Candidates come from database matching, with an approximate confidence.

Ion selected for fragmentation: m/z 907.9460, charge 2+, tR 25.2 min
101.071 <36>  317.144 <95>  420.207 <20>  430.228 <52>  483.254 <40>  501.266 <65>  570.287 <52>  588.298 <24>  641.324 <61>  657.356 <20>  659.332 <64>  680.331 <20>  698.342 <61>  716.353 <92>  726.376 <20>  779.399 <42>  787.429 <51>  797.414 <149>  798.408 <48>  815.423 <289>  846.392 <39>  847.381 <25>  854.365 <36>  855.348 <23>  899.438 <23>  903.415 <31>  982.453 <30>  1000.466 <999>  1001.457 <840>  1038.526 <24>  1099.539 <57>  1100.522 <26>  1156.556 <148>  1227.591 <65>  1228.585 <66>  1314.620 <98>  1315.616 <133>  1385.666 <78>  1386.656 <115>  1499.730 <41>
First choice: TSQIASAGVPGPGGSQSADK (prob. 99%)
PTMs: none
Monoisotopic mass: 1813.8806 Da
Precursor mass error: -1.7 ppm
Explained intensity: 69%
Bonds covered: 10 of 19
Stretches of unproven order: T1-Q3, P12-Q16, S17-K20
Peak assignments: 101.071 -> imm(Q), 317.144 -> b3, 420.207 -> y4, 430.228 -> b4, 483.254 -> b5-H2O, 501.266 -> b5, 570.287 -> b6-H2O, 588.298 -> b6, 641.324 -> b7-H2O, 659.332 -> b7, 698.342 -> b8-H2O, 716.353 -> b8, 787.429 -> a9, 797.414 -> b9-H2O, 815.423 -> b9, 846.392 -> y9, 899.438 -> parent-NH3++, 903.415 -> y10, 982.453 -> y11-H2O, 1000.466 -> y11, 1099.539 -> y12, 1156.556 -> y13, 1227.591 -> y14, 1228.585 -> y14 M+1, 1314.620 -> y15, 1315.616 -> y15 M+1, 1385.666 -> y16

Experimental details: Sample details: run type: standard. How were the ions fragmented? By HCD. Material: synthetic peptides.